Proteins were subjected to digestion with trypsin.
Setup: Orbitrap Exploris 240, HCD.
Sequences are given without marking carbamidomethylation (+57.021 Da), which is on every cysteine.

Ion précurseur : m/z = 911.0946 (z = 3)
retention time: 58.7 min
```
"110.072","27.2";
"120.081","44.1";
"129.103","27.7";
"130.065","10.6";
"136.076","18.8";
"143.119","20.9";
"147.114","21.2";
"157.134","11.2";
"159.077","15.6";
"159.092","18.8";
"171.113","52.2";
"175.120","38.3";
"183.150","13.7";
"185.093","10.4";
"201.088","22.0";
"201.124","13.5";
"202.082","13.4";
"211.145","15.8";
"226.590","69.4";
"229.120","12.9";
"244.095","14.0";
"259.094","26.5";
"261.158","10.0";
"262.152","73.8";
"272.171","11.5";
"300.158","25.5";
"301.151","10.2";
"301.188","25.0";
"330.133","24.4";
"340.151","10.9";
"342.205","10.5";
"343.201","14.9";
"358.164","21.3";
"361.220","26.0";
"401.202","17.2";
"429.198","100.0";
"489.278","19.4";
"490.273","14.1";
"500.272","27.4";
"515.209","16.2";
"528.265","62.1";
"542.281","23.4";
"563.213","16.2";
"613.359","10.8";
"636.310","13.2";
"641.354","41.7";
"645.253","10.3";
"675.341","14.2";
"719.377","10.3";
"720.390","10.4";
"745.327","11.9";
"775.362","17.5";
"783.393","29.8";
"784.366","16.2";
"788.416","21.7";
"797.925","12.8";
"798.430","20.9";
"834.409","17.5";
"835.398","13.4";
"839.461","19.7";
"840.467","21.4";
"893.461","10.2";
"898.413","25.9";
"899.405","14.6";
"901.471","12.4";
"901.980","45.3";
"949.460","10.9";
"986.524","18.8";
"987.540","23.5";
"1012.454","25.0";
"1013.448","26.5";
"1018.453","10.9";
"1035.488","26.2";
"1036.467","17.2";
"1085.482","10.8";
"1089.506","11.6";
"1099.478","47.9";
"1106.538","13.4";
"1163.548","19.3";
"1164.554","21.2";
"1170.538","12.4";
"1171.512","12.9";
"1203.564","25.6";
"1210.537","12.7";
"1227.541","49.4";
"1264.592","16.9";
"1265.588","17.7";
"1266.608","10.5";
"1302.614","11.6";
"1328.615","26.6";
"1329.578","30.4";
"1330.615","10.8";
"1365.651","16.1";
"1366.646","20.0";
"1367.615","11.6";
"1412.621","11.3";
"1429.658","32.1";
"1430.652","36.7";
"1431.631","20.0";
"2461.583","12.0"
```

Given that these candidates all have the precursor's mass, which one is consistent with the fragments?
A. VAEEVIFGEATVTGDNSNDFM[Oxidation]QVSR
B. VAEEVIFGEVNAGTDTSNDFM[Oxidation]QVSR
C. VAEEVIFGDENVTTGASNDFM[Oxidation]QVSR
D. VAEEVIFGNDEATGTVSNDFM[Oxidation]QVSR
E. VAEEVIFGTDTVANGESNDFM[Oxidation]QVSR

Option C, VAEEVIFGDENVTTGASNDFM[Oxidation]QVSR. Matches (b and y ions) = 15 for A, 15 for B, 22 for C, 16 for D and 15 for E.

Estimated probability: 0.99
Fragment annotation:
- 120.081: imm(F)
- 143.119: a2
- 171.113: b2
- 175.120: y1
- 262.152: y2
- 300.158: b3
- 330.133: AEE internal
- 340.151: EEV-18 internal
- 342.205: EVI internal
- 358.164: EEV internal
- 361.220: y3
- 401.202: a4
- 429.198: b4
- 489.278: y4
- 500.272: a5
- 528.265: b5
- 613.359: a6
- 636.310: y5
- 641.354: b6
- 783.393: y6
- 788.416: b7
- 834.409: y7-64
- 898.413: y7
- 1012.454: y8
- 1035.488: y9-64
- 1089.506: b10
- 1099.478: y9
- 1163.548: y11-64
- 1164.554: y11-64 13C
- 1170.538: y10
- 1203.564: b11
- 1210.537: y11-17
- 1227.541: y11
- 1264.592: y12-64
- 1265.588: y12-64 13C
- 1302.614: b12
- 1328.615: y12
- 1365.651: y13-64
- 1366.646: y13-64 13C
- 1412.621: y13-17
- 1429.658: y13
- 1430.652: y13 13C